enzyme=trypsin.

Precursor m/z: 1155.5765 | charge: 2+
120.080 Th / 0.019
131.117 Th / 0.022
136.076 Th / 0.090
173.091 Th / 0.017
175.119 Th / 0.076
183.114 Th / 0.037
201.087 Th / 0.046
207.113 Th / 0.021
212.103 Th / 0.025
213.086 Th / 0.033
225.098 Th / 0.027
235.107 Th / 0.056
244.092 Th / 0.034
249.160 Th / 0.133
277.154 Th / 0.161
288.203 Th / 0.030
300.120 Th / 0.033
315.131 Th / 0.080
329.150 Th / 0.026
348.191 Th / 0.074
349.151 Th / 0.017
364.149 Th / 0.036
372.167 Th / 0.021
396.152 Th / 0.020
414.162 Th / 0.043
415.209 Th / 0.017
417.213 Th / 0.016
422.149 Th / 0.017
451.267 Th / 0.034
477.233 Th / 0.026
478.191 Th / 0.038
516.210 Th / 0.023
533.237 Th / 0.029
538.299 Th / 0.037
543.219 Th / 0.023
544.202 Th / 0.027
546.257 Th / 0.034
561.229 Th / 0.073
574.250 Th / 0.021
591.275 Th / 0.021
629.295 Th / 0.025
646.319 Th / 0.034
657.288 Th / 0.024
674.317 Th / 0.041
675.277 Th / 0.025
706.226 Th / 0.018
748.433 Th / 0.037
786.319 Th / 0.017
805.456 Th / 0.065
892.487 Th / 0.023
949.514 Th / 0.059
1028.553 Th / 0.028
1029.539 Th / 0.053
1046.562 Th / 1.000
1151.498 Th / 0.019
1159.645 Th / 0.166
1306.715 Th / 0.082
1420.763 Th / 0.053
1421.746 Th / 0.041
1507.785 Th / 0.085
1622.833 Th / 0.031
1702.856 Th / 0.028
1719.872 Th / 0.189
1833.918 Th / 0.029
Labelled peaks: 175.119 y1; 288.203 y2; 451.267 y3; 538.299 y4; 748.433 y6; 805.456 y7; 892.487 y8; 949.514 y9; 1046.562 y10; 1159.645 y11; 1306.715 y12; 1420.763 y13; 1507.785 y14; 1622.833 y15; 1719.872 y16; 1833.918 y17; 277.154 b2; 348.191 b3; 477.233 b4; 591.275 b5; 1151.498 b10; 1028.553 y10-H2O; 1029.539 y10-NH3; 1702.856 y16-NH3; 574.250 b5-NH3; 249.160 a2; 173.091 internal-AE-CO; 201.087 internal-AE; 207.113 internal-YA-CO; 212.103 internal-NP; 213.086 internal-PD; 235.107 internal-YA; 244.092 internal-EN; 300.120 internal-PDS; 315.131 internal-AEN; 349.151 internal-SNF; 364.149 internal-YAE; 414.162 internal-NPDS; 478.191 internal-YAEN; 561.229 internal-PDSNF; 674.317 internal-PDSNFL; 120.080 imm. F; 136.076 imm. Y
Likeliest peptide: IYAENPDSNFLPGSGPLSYLR
Certainty: very strong
Elemental formula: C105H156N26O33 | Precursor error: +2.4 ppm | Matched intensity: 86% | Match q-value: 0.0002 | Protein match: 3-methylcrotonyl CoA carboxylase (PTSG_07327, F2UJ36) | Protein positions: 297-317 | Order not shown by the fragments: I1-Y2, P16-L17